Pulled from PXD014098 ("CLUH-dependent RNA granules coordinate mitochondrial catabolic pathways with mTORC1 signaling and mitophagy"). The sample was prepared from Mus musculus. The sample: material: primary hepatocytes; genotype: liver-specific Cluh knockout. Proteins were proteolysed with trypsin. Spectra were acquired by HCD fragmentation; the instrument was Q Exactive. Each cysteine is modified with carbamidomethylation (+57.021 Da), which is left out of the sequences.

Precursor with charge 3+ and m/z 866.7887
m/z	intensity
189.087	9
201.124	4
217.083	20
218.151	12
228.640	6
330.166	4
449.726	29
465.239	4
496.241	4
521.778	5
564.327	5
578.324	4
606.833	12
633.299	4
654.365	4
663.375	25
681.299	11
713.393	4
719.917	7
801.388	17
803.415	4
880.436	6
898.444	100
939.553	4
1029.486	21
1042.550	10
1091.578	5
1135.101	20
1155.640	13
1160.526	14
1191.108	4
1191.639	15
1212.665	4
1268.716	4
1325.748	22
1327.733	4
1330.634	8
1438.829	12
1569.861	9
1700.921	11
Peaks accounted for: 189.087 a2, 201.124 y2-17, 217.083 b2, 218.151 y2, 330.166 b3, 449.726 y8(2+), 465.239 b9(2+), 496.241 y4, 521.778 b10(2+), 578.324 b11(2+), 633.299 y5, 654.365 b13-18(2+), 663.375 b13(2+), 681.299 PPAHYD internal, 719.917 b14(2+), 801.388 y7, 880.436 y8-18, 898.444 y8, 1029.486 y9, 1042.550 b10, 1091.578 y20(2+), 1135.101 y21(2+), 1155.640 b11, 1160.526 y10, 1191.108 b22(2+), 1191.639 y22(2+), 1268.716 b12, 1325.748 b13, 1330.634 y12, 1438.829 b14, 1569.861 b15, 1700.921 b16
Top candidate: SEISGDLARLILGLMMPPAHYDAK, probability 99%
Monoisotopic mass: 2597.3346 Da | Precursor mass error: +3.7 ppm | Intensity explained: 91% | Order taken from the database: S1-E2, G5-R9, P18-A19, Y21-D22, A23-K24